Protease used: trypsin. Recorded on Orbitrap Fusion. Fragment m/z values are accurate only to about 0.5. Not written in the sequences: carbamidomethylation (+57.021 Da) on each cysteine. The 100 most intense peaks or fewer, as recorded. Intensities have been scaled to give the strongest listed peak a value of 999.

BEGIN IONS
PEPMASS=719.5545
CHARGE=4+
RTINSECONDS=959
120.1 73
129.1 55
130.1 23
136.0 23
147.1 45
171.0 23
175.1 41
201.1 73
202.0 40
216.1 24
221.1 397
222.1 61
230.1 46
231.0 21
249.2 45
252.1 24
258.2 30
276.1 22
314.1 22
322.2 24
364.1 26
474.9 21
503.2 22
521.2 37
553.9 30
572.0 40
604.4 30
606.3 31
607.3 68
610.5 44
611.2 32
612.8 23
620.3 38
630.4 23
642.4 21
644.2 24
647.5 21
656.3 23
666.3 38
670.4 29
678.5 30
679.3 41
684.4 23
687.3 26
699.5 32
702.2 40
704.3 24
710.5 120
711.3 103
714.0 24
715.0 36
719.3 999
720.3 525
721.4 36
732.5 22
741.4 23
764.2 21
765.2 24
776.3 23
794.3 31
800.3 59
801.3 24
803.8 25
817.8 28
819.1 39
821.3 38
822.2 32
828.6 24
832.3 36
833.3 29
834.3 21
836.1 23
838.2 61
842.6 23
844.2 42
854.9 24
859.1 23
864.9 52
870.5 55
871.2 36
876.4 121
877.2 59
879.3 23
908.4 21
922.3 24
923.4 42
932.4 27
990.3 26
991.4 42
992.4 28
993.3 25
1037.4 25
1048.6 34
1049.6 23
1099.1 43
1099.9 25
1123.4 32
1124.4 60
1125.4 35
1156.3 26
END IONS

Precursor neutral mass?
Applying (m/z − 1.00728) × 4 yields 2874.189 Da.

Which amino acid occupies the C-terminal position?
Lysine, written K.

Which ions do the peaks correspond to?
* 147.1 = y1 +K
* 276.1 = y2 +E
* 879.3 = y7
* 819.1 = y13^2+
* 991.4 = y16^2+ +TED
* 1048.6 = y17^2+ +N
* 699.5 = y17^3+
* 1099.1 = y18^2+ +T
* 800.3 = y20^3+ +SN
* 838.2 = y21^3+ +N
* 249.2 = b2 +TF
* 364.1 = b3 +D
* 679.3 = b6 +NSN
* 1124.4 = b10
* 684.4 = b12^2+ +DK
* 129.1 = y1-H2O
* 258.2 = y2-H2O
* 221.1 = a2
* 120.1 = immonium F
* 136.0 = immonium Y
* 1125.4 = b10 13C

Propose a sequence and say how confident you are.
1. TFDNSNTNTEDKTHNYNDMDELEK 99%

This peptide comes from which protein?
Transforming acidic coiled-coil protein, isoform K (tacc, A0A0B4JD97, Drosophila melanogaster), residues 1090 to 1113.

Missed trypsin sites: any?
1; cleavage was missed after K12.

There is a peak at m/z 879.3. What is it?
The ion y7 gives the peak at m/z 879.3; it corresponds to the last 7 residues (DMDELEK), charge 1+.

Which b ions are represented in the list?
b2, b3, b6, b10 and b12.